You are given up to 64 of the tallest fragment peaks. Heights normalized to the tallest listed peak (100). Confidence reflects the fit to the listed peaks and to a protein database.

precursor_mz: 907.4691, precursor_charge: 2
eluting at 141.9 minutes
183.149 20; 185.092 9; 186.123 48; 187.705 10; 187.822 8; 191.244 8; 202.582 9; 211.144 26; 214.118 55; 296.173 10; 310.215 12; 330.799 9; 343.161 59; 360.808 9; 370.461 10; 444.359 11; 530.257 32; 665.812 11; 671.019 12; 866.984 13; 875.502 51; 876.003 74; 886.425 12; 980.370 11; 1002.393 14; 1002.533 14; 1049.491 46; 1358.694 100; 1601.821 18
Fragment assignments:
m/z 530.257: y4
m/z 886.425: y8
m/z 1049.491: y9
m/z 1358.694: y12
m/z 214.118: b2
m/z 343.161: b3
m/z 186.123: a2
m/z 183.149: internal-LP-CO
m/z 211.144: internal-LP
m/z 310.215: internal-PLV
Best candidate: NVELPLVYAGVEPEER
Probability correct: 90%
Modified residues: none
Intensity explained: 57%
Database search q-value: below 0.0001
From protein: ABC transporter, ATP-binding protein (CT1349, Q8KCR4)
Position in protein: 109-124
Measured neutral mass: 1812.924 Da
Order not shown by the fragments: N1-V2, P5-V7, A9-E12, P13-R16

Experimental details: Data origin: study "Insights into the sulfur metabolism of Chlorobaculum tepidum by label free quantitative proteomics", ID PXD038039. organism=Chlorobaculum tepidum TLS. Label-free proteomics of the green sulfur bacterium Chlorobaculum tepidum at different metabolic states: sulfur production (10 h), start (20 h) and end (40 h) of sulfur consumption after incubation. Whole cell lysates and purified extracellular sulfur globules were analysed. Sample details: material: whole cell lysate; time: 40 hours post incubation. The protein sample was treated with trypsin for digestion. Fragmentation mode: HCD.